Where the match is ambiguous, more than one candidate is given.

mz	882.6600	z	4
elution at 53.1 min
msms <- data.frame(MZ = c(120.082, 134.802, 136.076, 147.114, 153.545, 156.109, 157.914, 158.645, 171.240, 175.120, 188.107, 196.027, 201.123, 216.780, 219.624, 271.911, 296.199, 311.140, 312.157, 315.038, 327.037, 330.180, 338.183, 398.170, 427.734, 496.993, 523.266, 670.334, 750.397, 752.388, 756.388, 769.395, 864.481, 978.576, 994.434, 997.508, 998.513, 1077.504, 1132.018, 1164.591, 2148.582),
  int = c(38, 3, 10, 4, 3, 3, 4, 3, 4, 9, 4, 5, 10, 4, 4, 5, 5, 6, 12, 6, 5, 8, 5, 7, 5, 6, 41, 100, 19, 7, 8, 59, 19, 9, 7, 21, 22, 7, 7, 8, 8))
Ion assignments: 670.334 is y5; 769.395 is y6; 523.266 is y4; 120.082 is F immonium; 998.513 is y8 13C; 997.508 is y8; 136.076 is Y immonium; 201.123 is b2; 175.120 is y1; 330.180 is b3-H2O; 756.388 is y13++; 398.170 is SFY internal; 311.140 is FY internal; 338.183 is y2
Best candidate: ISFYMTN(deam)YGEEGTHVGSAAALDNTDLVFGQYR (0.45) or ISFYMTNYGEEGTHVGSAAALDNTDLVFGQYR as its M+1 isotope (0.30) or ISFYMTNYGEEGTHVGSAAALDN(deam)TDLVFGQYR (0.15)
Precursor neutral mass: 3526.611 Da

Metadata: In terms of species, the sample is from Homo sapiens. Digestion enzyme: trypsin. Ion dissociation was performed by HCD.